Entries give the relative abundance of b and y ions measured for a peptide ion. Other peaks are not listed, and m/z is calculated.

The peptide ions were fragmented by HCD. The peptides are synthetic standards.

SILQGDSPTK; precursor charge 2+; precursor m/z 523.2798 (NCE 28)
[147.113,8.6] (y1)
[201.123,56.2] (b2)
[248.160,2.6] (y2)
[314.207,10.8] (b3)
[345.213,9.1] (y3)
[366.680,5.3] (y7^2+)
[423.222,42.9] (y8^2+)
[432.245,12.2] (y4)
[442.266,1.8] (b4)
[479.764,1.7] (y9^2+)
[547.272,3.1] (y5)
[604.294,70.3] (y6)
[701.346,1.6] (b7)
[732.352,51.6] (y7)
[845.436,100.0] (y8)

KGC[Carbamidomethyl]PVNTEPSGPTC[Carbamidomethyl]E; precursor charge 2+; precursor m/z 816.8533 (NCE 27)
[308.091,59.9] (y2)
[346.154,17.4] (b3)
[409.139,3.2] (y3)
[506.192,31.5] (y4)
[542.276,19.3] (b5)
[563.213,25.7] (y5)
[612.788,4.5] (b12^2+)
[650.245,5.6] (y6)
[656.318,11.6] (b6)
[743.327,4.3] (b14^2+)
[747.298,100.0] (y7)
[757.366,13.6] (b7)
[876.340,6.0] (y8)
[886.409,86.8] (b8)
[1070.494,19.6] (b10)
[1127.515,35.3] (b11)
[1325.615,15.5] (b13)

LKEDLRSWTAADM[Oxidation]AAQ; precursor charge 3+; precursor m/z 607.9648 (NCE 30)
[147.076,100.0] (y1)
[218.114,25.5] (y2)
[242.186,6.0] (b2)
[289.151,1.9] (y3)
[371.229,2.1] (b3)
[486.256,3.4] (b4)
[514.780,1.0] (b8^2+)
[565.304,3.9] (b9^2+)
[599.340,2.1] (b5)
[600.822,9.6] (b10^2+)
[636.341,8.2] (b11^2+)
[693.854,51.4] (b12^2+)
[755.441,1.3] (b6)
[767.372,43.9] (b13^2+)
[802.891,28.7] (b14^2+)
[838.409,10.1] (b15^2+)
[842.473,0.8] (b7)
[1028.552,1.4] (b8)
[1129.600,1.1] (b9)
[1200.637,2.5] (b10)
[1271.674,2.4] (b11)
[1386.701,2.0] (b12)

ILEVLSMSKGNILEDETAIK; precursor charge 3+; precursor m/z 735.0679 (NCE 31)
[147.113,60.4] (y1)
[227.175,86.4] (b2)
[260.197,34.3] (y2)
[331.234,9.8] (y3)
[356.218,63.8] (b3)
[432.282,7.3] (y4)
[455.286,25.7] (b4)
[561.324,9.2] (y5)
[665.864,20.7] (y12^2+)
[676.351,30.2] (y6)
[709.380,22.4] (y13^2+)
[774.901,25.9] (y14^2+)
[805.394,38.9] (y7)
[818.417,69.1] (y15^2+)
[874.959,57.2] (y16^2+)
[918.478,42.6] (y8)
[924.493,50.0] (y17^2+)
[989.014,100.0] (y18^2+)
[1031.562,10.0] (y9)
[1045.556,28.4] (y19^2+)
[1172.634,9.8] (b11)
[1202.626,35.4] (y11)

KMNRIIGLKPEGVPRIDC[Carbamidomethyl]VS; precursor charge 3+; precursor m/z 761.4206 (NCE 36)
[106.050,16.2] (y1)
[205.118,6.1] (y2)
[265.647,2.2] (b4^2+)
[322.189,5.2] (b5^2+)
[378.731,2.4] (b6^2+)
[407.242,11.9] (b7^2+)
[463.784,14.0] (b8^2+)
[527.831,44.6] (b9^2+)
[530.287,23.3] (b4)
[576.358,21.7] (b10^2+)
[614.803,23.3] (y11^2+)
[640.879,6.3] (b11^2+)
[643.371,12.4] (b5)
[678.851,8.0] (y12^2+)
[718.924,9.3] (b13^2+)
[756.455,19.6] (b6)
[813.476,43.9] (b7)
[846.414,88.5] (y7)
[926.560,90.5] (b8)
[945.482,7.4] (y8)
[959.556,13.8] (b17^2+)
[1002.504,63.1] (y9)
[1054.655,97.5] (b9)
[1077.580,7.9] (y19^2+)
[1131.546,28.2] (y10)
[1228.599,100.0] (y11)

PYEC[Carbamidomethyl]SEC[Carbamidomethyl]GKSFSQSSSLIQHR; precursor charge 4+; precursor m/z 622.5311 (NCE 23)
[156.593,2.3] (y2^2+)
[175.119,13.6] (y1)
[261.123,31.0] (b2)
[277.164,12.0] (y4^2+)
[312.178,9.6] (y2)
[333.706,12.7] (y5^2+)
[377.222,10.9] (y6^2+)
[390.166,10.8] (b3)
[420.738,13.5] (y7^2+)
[440.236,42.2] (y3)
[464.254,11.3] (y8^2+)
[553.320,52.0] (y4)
[571.799,5.3] (y10^2+)
[574.618,18.0] (y15^3+)
[645.333,13.2] (y11^2+)
[666.405,19.6] (y5)
[673.263,6.5] (b11^2+)
[688.849,14.7] (y12^2+)
[699.986,31.2] (y18^3+)
[743.000,100.0] (y19^3+)
[753.437,25.7] (y6)
[766.271,7.9] (b6)
[780.808,14.0] (b13^2+)
[797.355,67.0] (y20^3+)
[840.469,13.7] (y7)
[867.840,7.2] (b15^2+)
[911.356,11.6] (b16^2+)
[927.501,7.6] (y8)
[967.898,6.7] (b17^2+)

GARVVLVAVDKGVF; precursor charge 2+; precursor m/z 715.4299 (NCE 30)
[166.086,8.8] (y1)
[265.155,2.7] (y2)
[383.750,12.7] (b8^2+)
[433.285,4.0] (b9^2+)
[450.271,14.5] (y4)
[483.304,10.4] (b5)
[554.846,5.6] (b11^2+)
[565.298,10.8] (y5)
[583.356,100.0] (b12^2+)
[596.388,13.0] (b6)
[632.890,86.0] (b13^2+)
[664.366,2.8] (y6)
[695.456,49.0] (b7)
[735.404,7.6] (y7)
[766.493,43.1] (b8)
[834.472,3.3] (y8)
[865.562,65.1] (b9)
[980.589,63.2] (b10)
[1108.684,10.5] (b11)
[1165.705,3.7] (b12)

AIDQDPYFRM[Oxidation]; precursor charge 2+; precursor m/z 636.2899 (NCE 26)
[166.053,4.0] (y1)
[185.128,25.5] (b2)
[300.155,14.4] (b3)
[322.154,15.0] (y2)
[365.173,6.2] (y5^2+)
[422.687,1.4] (y6^2+)
[428.214,6.2] (b4)
[469.223,9.8] (y3)
[486.716,3.6] (y7^2+)
[543.241,23.7] (b5)
[544.229,14.6] (y8^2+)
[553.767,0.9] (b9^2+)
[600.771,4.2] (y9^2+)
[632.286,5.3] (y4)
[640.294,0.7] (b6)
[729.339,100.0] (y5)
[803.357,1.9] (b7)
[844.366,32.8] (y6)
[950.425,2.5] (b8)
[972.424,10.9] (y7)
[1087.451,39.8] (y8)
[1106.526,2.7] (b9)
[1200.535,0.3] (y9)

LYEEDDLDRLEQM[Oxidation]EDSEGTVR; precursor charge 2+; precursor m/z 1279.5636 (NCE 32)
[175.119,30.3] (y1)
[274.187,3.8] (y2)
[277.155,4.4] (b2)
[375.235,2.0] (y3)
[406.197,2.6] (b3)
[432.257,33.2] (y4)
[561.299,4.2] (y5)
[648.331,100.0] (y6)
[763.358,13.7] (y7)
[783.365,39.5] (y13^2+)
[892.401,5.7] (y8)
[897.420,29.5] (y15^2+)
[954.934,25.1] (y16^2+)
[993.405,3.0] (b8)
[1012.447,4.8] (y17^2+)
[1076.969,5.4] (y18^2+)
[1149.506,6.9] (b9)
[1167.495,4.2] (y10)
[1262.590,8.8] (b10)
[1391.633,11.1] (b11)
[1409.621,2.4] (y12)
[1519.691,4.4] (b12)
[1795.769,2.5] (b14)
[1910.796,9.9] (b15)

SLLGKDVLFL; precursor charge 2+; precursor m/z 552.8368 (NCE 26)
[132.102,75.1] (y1)
[201.123,58.9] (b2)
[279.170,53.8] (y2)
[713.419,19.9] (b7)
[791.466,21.6] (y7)
[826.503,100.0] (b8)
[904.550,54.7] (y8)
[973.572,28.2] (b9)

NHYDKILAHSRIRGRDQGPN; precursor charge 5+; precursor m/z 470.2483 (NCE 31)
[133.061,2.0] (y1)
[230.114,4.3] (y2)
[252.109,17.3] (b2)
[287.135,1.1] (y3)
[329.651,0.4] (b5^2+)
[386.193,2.8] (b6^2+)
[415.172,6.7] (b3)
[419.225,2.3] (y11^3+)
[442.735,0.7] (b7^2+)
[464.912,2.6] (y12^3+)
[488.591,23.2] (y13^3+)
[526.285,100.0] (y14^3+)
[530.199,11.7] (b4)
[563.980,30.4] (y15^3+)
[606.671,3.1] (b15^3+)
[606.678,3.1] (y16^3+)
[628.334,0.8] (y11^2+)
[645.014,2.6] (b16^3+)
[645.021,2.6] (y17^3+)
[658.294,7.0] (b5)
[699.375,1.2] (y18^3+)
[732.382,0.7] (y13^2+)
[788.924,0.5] (y14^2+)

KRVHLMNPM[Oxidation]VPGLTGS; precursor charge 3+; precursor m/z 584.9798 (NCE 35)
[106.050,50.4] (y1)
[163.071,56.3] (y2)
[261.169,3.6] (b4^2+)
[264.119,21.5] (y3)
[285.203,3.1] (b2)
[317.711,7.9] (b5^2+)
[383.231,10.4] (b6^2+)
[440.253,34.9] (b7^2+)
[488.779,30.7] (b8^2+)
[521.331,10.1] (b4)
[531.277,18.8] (y6)
[562.297,100.0] (b9^2+)
[611.831,78.3] (b10^2+)
[634.415,8.5] (b5)
[660.357,4.2] (b11^2+)
[688.868,46.2] (b12^2+)
[745.410,12.1] (b13^2+)
[765.455,12.2] (b6)
[795.934,3.4] (b14^2+)
[812.919,2.5] (y15^2+)
[879.498,39.9] (b7)
[1123.586,3.4] (b9)
[1222.655,12.3] (b10)

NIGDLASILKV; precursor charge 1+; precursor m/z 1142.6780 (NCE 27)
[400.183,47.9] (b4)
[513.267,26.6] (b5)
[559.381,89.8] (y5)
[584.304,44.3] (b6)
[630.419,41.6] (y6)
[671.336,100.0] (b7)
[743.503,74.7] (y7)
[784.420,78.3] (b8)
[897.504,74.0] (b9)
[915.551,40.5] (y9)
[1025.599,37.2] (b10)

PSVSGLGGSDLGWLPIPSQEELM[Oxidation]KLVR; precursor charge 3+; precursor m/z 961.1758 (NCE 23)
[175.119,7.0] (y1)
[185.092,6.3] (b2)
[284.160,6.9] (b3)
[371.193,6.8] (b4)
[387.271,2.6] (y3)
[428.214,2.7] (b5)
[541.298,16.3] (b6)
[581.318,3.3] (y9^2+)
[598.320,4.6] (b7)
[673.361,100.0] (y11^2+)
[778.429,68.4] (y13^2+)
[834.971,16.1] (y14^2+)
[857.400,11.0] (b10)
[928.011,5.6] (y15^2+)
[956.522,25.1] (y16^2+)
[970.484,8.9] (b11)
[1013.064,11.7] (y17^2+)
[1027.505,16.3] (b12)
[1114.093,5.9] (y19^2+)
[1142.604,8.4] (y20^2+)
[1171.115,31.1] (y21^2+)
[1213.585,23.5] (b13)
[1227.657,5.2] (y22^2+)
[1248.662,5.3] (y10)
[1256.167,10.6] (y23^2+)
[1299.683,14.2] (y24^2+)
[1326.669,33.5] (b14)
[1345.714,31.6] (y11)
[1536.806,13.3] (b16)
[1555.851,17.7] (y13)